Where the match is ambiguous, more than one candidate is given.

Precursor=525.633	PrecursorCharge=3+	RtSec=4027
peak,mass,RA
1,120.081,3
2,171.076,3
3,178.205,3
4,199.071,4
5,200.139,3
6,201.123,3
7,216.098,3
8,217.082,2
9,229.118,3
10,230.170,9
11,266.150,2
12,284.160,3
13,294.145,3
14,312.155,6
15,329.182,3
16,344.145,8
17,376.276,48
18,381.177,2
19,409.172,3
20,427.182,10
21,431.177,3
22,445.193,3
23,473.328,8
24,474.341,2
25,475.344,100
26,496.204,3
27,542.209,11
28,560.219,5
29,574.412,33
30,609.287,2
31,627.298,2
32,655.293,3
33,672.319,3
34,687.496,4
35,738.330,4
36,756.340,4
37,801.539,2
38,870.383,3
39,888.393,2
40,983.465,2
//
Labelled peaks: 475.34 (y2), 376.28 (y1), 574.41 (y3), 542.21 (b5-H2O), 427.18 (b4-H2O), 230.17 (whole tag), 344.15 (internal LDD), 312.16 (b3-H2O), 560.22 (b5), 756.34 (b7-H2O), 687.50 (y4), 199.07 (b2-H2O), 201.12 (internal SL), 329.18 (internal LTN), 445.19 (b4), 229.12 (internal LD), 655.29 (b6-H2O), 216.10 (internal TN), 431.18 (internal SLDD), 870.38 (b8-H2O), 983.47 (b9-H2O), 217.08 (b2), 801.54 (y5), 888.39 (b8)
Proposed peptide: ESLDDLTNLVVK(tmt) 99%
Matched intensity: 85%
Bonds covered: 8 of 11
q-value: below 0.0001
Residues whose order the peaks leave open: E1-S2, L3-D4, L6-T7

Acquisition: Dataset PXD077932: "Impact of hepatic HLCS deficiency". Sample species: Mus musculus. Sample conditions: run type: fraction series; material: liver; genotype: Hlcs floxed; time: 24 h fasted; tmt mix: eGFP-injected control and iCre-injected Hlcs liver knockout; fraction: 15. The proteins underwent trypsin digestion. How were the spectra acquired? On Orbitrap Fusion Lumos, using HCD.